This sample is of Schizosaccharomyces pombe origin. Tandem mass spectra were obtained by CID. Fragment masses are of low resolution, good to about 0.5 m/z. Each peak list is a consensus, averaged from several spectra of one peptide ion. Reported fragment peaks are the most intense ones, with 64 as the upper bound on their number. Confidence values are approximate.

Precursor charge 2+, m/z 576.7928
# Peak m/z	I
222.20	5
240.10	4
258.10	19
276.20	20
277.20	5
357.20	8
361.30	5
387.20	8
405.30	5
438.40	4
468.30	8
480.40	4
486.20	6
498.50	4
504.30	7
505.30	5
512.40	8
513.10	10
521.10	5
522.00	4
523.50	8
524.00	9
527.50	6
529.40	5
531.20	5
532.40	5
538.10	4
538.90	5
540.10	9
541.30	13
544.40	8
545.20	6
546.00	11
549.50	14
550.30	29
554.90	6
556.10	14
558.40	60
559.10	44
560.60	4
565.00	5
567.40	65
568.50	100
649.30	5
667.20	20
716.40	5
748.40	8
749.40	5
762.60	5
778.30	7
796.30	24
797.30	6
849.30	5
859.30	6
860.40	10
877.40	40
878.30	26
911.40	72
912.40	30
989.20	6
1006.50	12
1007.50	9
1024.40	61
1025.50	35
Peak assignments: 276.20 (y2 +EK) | 405.30 (y3 +E) | 504.30 (y4 +V) | 667.20 (y5 +Y) | 796.30 (y6 +E) | 911.40 (y7 +D) | 1024.40 (y8 +I) | 513.10 (y8(2+)) | 357.20 (b3 +KID) | 748.40 (b6 +EYV) | 877.40 (b7 +E) | 1006.50 (b8 +E) | 258.10 (y2-H2O) | 387.20 (y3-H2O) | 778.30 (y6-H2O) | 468.30 (b4-H2O) | 859.30 (b7-H2O) | 860.40 (b7-NH3) | 567.40 (prec-H2O(2+)) | 749.40 (b6+i) | 797.30 (y6+i) | 878.30 (b7+i) | 912.40 (y7+i) | 1007.50 (b8+i) | 1025.50 (y8+i)
Ranked matches:
- KIDEYVEEK | 0.99
PTMs: none; Elemental formula: C51H81N11O19; Theoretical neutral mass: 1151.5710 Da; Bond coverage: 8 of 8; From protein: Protein kri1 (kri1, Q09799); Residues: 510-518; Residues whose order the peaks leave open: none